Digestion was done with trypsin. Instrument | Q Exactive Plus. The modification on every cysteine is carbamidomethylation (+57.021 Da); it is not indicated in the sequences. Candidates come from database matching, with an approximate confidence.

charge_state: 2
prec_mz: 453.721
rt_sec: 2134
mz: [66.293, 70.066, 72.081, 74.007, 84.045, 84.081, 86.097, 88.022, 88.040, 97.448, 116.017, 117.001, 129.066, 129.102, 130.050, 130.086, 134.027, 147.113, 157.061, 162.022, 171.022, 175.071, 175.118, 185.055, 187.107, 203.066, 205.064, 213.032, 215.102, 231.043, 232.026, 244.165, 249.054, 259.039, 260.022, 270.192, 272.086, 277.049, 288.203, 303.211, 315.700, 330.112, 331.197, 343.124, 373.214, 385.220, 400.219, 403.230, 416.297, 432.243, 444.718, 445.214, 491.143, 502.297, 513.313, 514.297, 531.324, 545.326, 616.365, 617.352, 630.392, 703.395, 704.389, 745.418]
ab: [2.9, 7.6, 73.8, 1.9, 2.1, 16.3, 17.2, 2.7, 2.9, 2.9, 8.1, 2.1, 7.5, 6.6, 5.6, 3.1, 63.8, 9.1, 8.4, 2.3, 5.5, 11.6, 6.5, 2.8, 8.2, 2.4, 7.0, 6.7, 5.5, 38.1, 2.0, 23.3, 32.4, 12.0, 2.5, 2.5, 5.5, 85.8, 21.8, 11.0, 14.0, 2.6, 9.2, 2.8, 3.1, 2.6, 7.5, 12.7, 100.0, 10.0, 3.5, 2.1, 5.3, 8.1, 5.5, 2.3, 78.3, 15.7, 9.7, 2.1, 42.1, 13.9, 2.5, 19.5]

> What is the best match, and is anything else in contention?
{"(+42.01)-M(+15.99)ADDLKR": "95%"}

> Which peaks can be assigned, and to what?
175.118 -> y1+ +R; 303.211 -> y2+ +K; 416.297 -> y3+ +L; 531.324 -> y4+ +D; 491.143 -> b4+; 513.313 -> y4-H2O+; 514.297 -> y4-NH3+; 444.718 -> prec-H2O++; 84.081 -> imm K-NH3; 86.097 -> imm L/I; 88.040 -> imm D

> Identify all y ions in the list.
y1, y2, y3 and y4.

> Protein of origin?
Ragulator complex protein LAMTOR3 (Lamtor3, O88653), residues 1 to 7.